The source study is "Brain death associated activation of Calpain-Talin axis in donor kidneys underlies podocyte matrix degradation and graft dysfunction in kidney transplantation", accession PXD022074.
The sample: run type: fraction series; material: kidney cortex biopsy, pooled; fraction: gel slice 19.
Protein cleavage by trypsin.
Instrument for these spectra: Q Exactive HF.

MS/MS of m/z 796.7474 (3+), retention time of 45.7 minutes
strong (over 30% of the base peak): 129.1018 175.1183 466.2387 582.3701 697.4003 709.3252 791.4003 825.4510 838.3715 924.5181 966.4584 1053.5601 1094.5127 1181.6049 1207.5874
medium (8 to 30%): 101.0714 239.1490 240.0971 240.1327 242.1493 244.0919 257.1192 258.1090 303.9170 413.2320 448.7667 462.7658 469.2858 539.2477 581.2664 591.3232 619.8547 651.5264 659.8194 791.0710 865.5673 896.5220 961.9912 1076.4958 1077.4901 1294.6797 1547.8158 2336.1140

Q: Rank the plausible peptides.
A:
  ARQLLDQVEQIQKEQDYQR	high

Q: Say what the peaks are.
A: 838.37 = y6 | 825.45 = b7 | 1094.51 = y8 | 466.24 = y3 | 697.40 = b6 | 1053.56 = b9 | 966.46 = y7 | 924.52 = b8 | 709.33 = y5 | 1181.60 = b10 | 791.40 = parent-17^3+i | 175.12 = y1 | 1207.59 = y9 | 582.37 = b5 | 101.07 = Q immonium | 1077.49 = y8-17 | 791.07 = parent-17^3 | 896.52 = a8 | 581.27 = y4 | 961.99 = b16^2 | 462.77 = b8^2 | 591.32 = b10^2 | 240.10 = int. EQ-18 | 413.23 = b7^2 | 539.25 = y8-17^2 | 1076.50 = y8-18 | 469.29 = b4 | 244.09 = int. DQ | 659.82 = y10-17^2 | 242.15 = int. QL | 258.11 = int. EQ

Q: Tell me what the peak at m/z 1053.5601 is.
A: At m/z 1053.5601 the ion is b9, which denotes the first 9 residues (ARQLLDQVE), charge 1+.

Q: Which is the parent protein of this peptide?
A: Transmembrane emp24 domain-containing protein 4 (TMED4, Q7Z7H5), residues 160 to 178.

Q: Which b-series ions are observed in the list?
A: b4, b5, b6, b7, b8, b9, b10 and b16.